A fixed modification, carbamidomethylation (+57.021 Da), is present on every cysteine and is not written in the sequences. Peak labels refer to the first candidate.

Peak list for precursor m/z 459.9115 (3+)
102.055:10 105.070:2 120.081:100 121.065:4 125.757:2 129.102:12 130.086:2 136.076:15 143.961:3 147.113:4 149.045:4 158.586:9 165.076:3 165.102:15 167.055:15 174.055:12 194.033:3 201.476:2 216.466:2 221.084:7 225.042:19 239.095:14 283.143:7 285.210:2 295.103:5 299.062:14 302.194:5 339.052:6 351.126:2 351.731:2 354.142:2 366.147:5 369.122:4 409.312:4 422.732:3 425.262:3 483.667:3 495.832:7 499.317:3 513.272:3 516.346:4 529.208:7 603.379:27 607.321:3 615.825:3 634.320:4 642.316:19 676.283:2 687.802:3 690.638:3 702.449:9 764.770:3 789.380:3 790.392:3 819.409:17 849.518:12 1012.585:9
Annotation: 147.113 = y1 +K; 516.346 = y4 +QLK; 603.379 = y5 +S; 302.194 = y5^2+; 702.449 = y6 +V; 351.731 = y6^2+; 849.518 = y7 +F; 425.262 = y7^2+; 1012.585 = y8 +Y; 615.825 = y9^2+ +W(diox); 366.147 = b2 +FW(diox); 529.208 = b3 +Y; 676.283 = b4 +F; 129.102 = y1-H2O; 130.086 = y1-NH3; 499.317 = y4-NH3; 607.321 = y9-NH3^2+; 120.081 = imm(F); 136.076 = imm(Y)
Top hit: FW(diox)YFVSQLKK - 0.90
Modifications: dioxidation on W2; Molecular formula: C69H96N14O16; Precursor mass error: -0.1 ppm; Bond coverage: 7 of 9; Protein: Large ribosomal subunit protein eL20 (RPL18A, Q02543); Species: Homo sapiens

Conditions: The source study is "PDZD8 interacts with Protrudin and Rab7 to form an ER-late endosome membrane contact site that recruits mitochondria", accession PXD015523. Origin (species): Homo sapiens. The sample: strain: HCT116; material: cells; treatment: DSP crosslinking; extract: immunoprecipitation, on-bead tryptic digest. The protein sample was treated with trypsin for digestion. Instrument used: Q Exactive Plus. Fragments with a clear isotope pattern were recalculated as singly charged ions.